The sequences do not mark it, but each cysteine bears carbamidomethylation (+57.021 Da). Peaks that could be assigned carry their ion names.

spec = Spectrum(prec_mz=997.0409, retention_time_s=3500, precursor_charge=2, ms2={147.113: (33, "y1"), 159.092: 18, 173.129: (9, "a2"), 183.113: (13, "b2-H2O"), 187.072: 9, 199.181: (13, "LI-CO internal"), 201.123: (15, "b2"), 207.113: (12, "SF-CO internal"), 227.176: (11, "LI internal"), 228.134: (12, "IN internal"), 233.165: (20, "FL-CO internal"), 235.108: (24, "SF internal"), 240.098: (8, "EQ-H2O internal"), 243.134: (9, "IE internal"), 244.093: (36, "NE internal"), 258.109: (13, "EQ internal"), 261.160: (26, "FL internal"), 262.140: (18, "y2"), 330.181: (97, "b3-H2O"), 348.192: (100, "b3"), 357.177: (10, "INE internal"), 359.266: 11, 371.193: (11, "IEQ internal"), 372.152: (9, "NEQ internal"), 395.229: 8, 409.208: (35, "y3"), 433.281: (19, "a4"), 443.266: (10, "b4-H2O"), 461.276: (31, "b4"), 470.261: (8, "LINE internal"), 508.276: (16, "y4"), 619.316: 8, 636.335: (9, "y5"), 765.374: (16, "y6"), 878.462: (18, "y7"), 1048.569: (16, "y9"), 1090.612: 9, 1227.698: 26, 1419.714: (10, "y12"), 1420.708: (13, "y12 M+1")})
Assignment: ISFLINEQGIIEQVFDK
How sure: firm, 99%
Error: +5.2 ppm
Explained intensity: 89%
Backbone bonds with an ion: 12 of 16

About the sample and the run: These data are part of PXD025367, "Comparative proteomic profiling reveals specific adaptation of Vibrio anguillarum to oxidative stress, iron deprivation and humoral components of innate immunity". The origin of the sample is Vibrio anguillarum. Enzymatic digestion was performed using trypsin. Acquisition details: instrument Q Exactive, fragmentation HCD.